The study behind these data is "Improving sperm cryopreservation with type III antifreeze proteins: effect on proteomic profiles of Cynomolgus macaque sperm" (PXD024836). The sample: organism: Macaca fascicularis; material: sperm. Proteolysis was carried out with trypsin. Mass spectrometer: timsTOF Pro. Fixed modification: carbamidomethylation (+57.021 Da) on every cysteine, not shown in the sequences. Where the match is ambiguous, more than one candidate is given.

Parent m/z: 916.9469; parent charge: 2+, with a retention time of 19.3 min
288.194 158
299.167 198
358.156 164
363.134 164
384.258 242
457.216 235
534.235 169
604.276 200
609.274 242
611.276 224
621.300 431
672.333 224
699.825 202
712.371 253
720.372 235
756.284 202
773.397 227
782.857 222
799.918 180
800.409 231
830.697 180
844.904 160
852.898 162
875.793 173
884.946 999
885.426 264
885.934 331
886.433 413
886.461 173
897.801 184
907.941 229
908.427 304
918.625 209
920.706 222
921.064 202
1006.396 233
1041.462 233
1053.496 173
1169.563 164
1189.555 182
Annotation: y5 621.300, y6 +V 720.372, y14++ 799.918, b3 +SM[Oxidation]Q 363.134, y5-NH3 604.276, y10-H2O 1169.563, p-H2O++ 907.941, p-NH3++ 908.427
ID: SM[Oxidation]QLGLHTQTVSCLNK
Match confidence: probable
Modifications: oxidation on M2
Elemental formula: C75H129N23O26S2
Calculated mass: 1831.8921 Da
Precursor mass error: -7.0 ppm
Cleavages seen: 4 of 15
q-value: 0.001
Observed mass: 1831.879 Da
Order taken from the database: S1-M2, L4-T10, S12-K16